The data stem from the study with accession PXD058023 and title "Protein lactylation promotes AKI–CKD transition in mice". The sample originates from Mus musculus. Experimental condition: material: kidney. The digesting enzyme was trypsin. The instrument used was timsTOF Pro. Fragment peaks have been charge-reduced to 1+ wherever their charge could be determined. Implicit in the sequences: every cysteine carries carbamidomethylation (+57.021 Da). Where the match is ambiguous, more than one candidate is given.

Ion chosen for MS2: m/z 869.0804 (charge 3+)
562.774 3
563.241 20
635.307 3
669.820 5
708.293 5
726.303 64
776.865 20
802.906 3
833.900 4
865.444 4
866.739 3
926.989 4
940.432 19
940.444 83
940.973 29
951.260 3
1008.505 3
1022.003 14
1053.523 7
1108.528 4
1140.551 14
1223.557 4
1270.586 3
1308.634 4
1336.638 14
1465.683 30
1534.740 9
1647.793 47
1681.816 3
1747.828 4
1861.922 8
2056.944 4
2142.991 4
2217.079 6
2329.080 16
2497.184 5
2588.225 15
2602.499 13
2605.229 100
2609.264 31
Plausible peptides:
1. IYWSDSKEDVIESIK[hydroxyisobutyryl]YDGTDR	low, 40%
Fragment ions: 2605.23 prec, 726.30 y(6), 1647.79 b(14)-H2O, 1465.68 b(12), 776.87 b(13)^2+, 563.24 y(5), 940.43 y(7), 2329.08 y(19), 1336.64 b(11), 1022.00 b(16)^2+, 1140.55 y(9), 1861.92 b(15)-H2O, 1053.52 y(8), 708.29 y(6)-H2O, 2142.99 y(18), 1223.56 b(10), 635.31 y(10)^2+